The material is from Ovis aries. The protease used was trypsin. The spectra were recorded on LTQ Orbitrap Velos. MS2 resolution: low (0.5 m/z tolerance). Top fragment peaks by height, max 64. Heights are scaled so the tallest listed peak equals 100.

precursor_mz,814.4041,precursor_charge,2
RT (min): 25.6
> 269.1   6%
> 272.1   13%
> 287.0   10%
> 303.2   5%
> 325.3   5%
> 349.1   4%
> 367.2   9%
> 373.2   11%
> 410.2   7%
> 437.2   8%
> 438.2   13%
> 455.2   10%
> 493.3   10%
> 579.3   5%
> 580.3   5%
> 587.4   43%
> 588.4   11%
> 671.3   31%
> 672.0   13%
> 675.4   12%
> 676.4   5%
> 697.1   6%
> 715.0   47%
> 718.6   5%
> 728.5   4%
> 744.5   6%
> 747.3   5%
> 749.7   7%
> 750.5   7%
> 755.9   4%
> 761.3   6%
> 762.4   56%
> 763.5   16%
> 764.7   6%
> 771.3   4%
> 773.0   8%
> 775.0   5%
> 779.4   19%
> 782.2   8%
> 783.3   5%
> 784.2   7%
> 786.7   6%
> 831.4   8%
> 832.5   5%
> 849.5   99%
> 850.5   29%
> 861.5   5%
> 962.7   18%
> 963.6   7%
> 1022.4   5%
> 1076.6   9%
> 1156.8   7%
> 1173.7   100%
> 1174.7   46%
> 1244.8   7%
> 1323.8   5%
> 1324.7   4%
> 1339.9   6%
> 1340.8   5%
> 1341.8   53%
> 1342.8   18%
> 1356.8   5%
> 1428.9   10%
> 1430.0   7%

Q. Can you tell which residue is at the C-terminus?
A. Residue: arginine (R).

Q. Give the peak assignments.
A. 272.1 y2, 373.2 y3, 675.4 y6, 762.4 y7, 849.5 y8, 962.7 y9, 1076.6 y10, 1173.7 y11, 587.4 y11^2, 1244.8 y12, 1341.8 y13, 671.3 y13^2, 1428.9 y14, 715.0 y14^2, 750.5 y15^2, 287.0 b3, 455.2 b5, 779.4 b8, 1356.8 b14, 744.5 y7-H2O, 831.4 y8-H2O, 1156.8 y11-NH3, 1323.8 y13-H2O, 269.1 b3-H2O, 367.2 b4-NH3, 437.2 b5-H2O, 438.2 b5-NH3, 761.3 b8-H2O, 676.4 y6 13C, 763.5 y7 13C, 850.5 y8 13C, 963.6 y9 13C, 1174.7 y11 13C, 1342.8 y13 13C, 1430.0 y14 13C

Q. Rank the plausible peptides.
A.
  QASPAPNISSSSQTPR	0.99

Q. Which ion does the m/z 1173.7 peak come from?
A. The ion y11 gives the peak at m/z 1173.7; it corresponds to the last 11 residues (PNISSSSQTPR), charge 1+.

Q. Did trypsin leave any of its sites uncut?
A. No, none.

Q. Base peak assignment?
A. m/z 1173.7 represents y11, namely the last 11 residues (PNISSSSQTPR), charge 1+.

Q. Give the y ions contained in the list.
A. y2, y3, y6, y7, y8, y9, y10, y11, y12, y13, y14 and y15.